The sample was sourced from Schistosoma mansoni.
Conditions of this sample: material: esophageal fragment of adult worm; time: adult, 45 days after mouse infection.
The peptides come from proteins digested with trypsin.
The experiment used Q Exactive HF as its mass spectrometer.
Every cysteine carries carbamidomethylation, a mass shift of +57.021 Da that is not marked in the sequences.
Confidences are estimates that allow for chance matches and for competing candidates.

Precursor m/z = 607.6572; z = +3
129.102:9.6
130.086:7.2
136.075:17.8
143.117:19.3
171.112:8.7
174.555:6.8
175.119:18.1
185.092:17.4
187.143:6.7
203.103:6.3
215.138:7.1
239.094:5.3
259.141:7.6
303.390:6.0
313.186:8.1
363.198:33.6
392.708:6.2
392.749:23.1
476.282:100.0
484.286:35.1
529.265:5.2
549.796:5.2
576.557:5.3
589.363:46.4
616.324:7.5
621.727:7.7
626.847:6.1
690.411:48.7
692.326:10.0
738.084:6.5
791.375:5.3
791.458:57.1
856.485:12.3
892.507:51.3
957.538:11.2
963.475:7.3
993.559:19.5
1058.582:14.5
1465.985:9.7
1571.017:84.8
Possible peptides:
1. LGIEDAQTTTTTILSTR	secure
PTMs: none
Error: -1.6 ppm
Backbone bonds with an ion: 9 of 16
Order not shown by the fragments: L1-G2, I3-T8, S15-T16
Assignments: a2 at 143.12, b2 at 171.11, y1 at 175.12, internal-TT-H2O at 185.09, internal-TI-CO at 187.14, internal-TT at 203.10, internal-TI at 215.14, y2-NH3 at 259.14, y3 at 363.20, y4 at 476.28, y5 at 589.36, y6 at 690.41, y7 at 791.46, y8 at 892.51, y9 at 993.56